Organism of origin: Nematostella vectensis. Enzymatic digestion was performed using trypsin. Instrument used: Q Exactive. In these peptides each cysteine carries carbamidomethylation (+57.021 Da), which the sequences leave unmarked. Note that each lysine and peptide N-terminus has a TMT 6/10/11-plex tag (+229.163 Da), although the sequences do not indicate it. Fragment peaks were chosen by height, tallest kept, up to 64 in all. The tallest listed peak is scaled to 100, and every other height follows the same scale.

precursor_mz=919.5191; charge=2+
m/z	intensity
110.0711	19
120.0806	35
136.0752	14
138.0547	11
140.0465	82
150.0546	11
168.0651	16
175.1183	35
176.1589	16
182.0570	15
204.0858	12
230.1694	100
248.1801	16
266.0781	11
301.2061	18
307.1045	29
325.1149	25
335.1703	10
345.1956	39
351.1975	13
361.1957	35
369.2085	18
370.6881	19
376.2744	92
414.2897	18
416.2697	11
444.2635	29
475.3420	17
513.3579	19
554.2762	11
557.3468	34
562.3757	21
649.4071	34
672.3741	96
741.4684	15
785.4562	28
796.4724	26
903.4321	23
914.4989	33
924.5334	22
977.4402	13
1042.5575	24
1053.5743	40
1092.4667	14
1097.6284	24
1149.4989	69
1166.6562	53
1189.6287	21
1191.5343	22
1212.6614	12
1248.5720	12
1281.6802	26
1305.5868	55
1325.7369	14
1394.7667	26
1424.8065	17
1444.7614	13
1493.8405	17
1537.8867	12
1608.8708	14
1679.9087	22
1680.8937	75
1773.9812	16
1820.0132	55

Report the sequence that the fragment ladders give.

Converting the precursor at m/z 919.5191 (2+) to neutral mass gives 1837.024 Da.

y ladder as read from the C-terminus, with water plus a proton (19.018) as the base:
y1 376.2744: +357.2566 = K(+229.16)
y2 475.3420: +99.0676 = V
y3 562.3757: +87.0337 = S
y4 649.4071: +87.0314 = S
y5 796.4724: +147.0653 = F
y6 924.5334: +128.0610 = Q
y7 1053.5743: +129.0409 = E
y8 1166.6562: +113.0819 = L/I
y9 1281.6802: +115.0240 = D
y10 1394.7667: +113.0865 = L/I
y11 1493.8405: +99.0738 = V
Interval from the last y ion to the full peptide (MH+): 344.19 = D with the terminal +229.16

For the b series, read from the N-terminus and start from a proton (1.007):
b1 345.1956: +344.1883 = D with the terminal +229.16
b2 444.2635: +99.0679 = V
b3 557.3468: +113.0833 = L/I
b4 672.3741: +115.0273 = D
b5 785.4562: +113.0821 = L/I
b6 914.4989: +129.0427 = E
b7 1042.5575: +128.0586 = Q
b8 1189.6287: +147.0712 = F

The matching sequence is DVLDIEQFSSVK, which has a calculated mass of 1837.024 Da. These steps cannot tell L from I.

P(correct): 99%
Peak annotations: 120.08 [imm. F]; 230.17 [cleaved tag]; 345.20 [b1]; 376.27 [y1]; 416.27 [a2]; 444.26 [b2]; 475.34 [y2]; 557.35 [b3]; 562.38 [y3]; 649.41 [y4]; 672.37 [b4]; 785.46 [b5]; 796.47 [y5]; 914.50 [b6]; 924.53 [y6]; 1042.56 [b7]; 1053.57 [y7]; 1166.66 [y8]; 1189.63 [b8]; 1281.68 [y9]; 1394.77 [y10]; 1493.84 [y11]